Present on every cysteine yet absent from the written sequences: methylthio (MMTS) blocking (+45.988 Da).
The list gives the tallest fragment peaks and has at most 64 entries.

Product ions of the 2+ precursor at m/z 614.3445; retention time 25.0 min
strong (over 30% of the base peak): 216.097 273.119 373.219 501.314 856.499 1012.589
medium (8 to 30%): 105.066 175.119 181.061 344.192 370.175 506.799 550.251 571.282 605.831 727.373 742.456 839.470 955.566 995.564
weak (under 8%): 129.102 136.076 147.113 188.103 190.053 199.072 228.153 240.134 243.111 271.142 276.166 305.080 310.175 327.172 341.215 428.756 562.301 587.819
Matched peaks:
175.12 → y1 +R
276.17 → y2 +T
373.22 → y3 +P
501.31 → y4 +K
742.46 → y6 +QL
856.50 → y7 +N
428.76 → y7++
955.57 → y8 +V
1012.59 → y9 +G
506.80 → y9++
216.10 → b2 +SQ
273.12 → b3 +G
727.37 → b7
839.47 → y7-NH3
995.56 → y9-NH3
199.07 → b2-NH3
188.10 → a2
605.83 → precursor-NH3++
271.14 → internal-GVN
First choice: SQGVNQLKPTR
Probability correct: 99%
Calculated monoisotopic mass: 1226.6731 Da; Share of listed intensity explained: 77%; Cleavages seen: 8 of 10; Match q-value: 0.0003; Observed mass: 1226.674 Da; Order taken from the database: S1-Q2, Q6-L7

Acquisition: This one is from Paramecium triaurelia. The sample: strain: 51; material: whole cells; time: about 1.5 h before onset of autogamy; extract: anti-FLAG immunoprecipitation. Digestion protease: trypsin. Mass spectrometer used: LTQ Orbitrap Elite.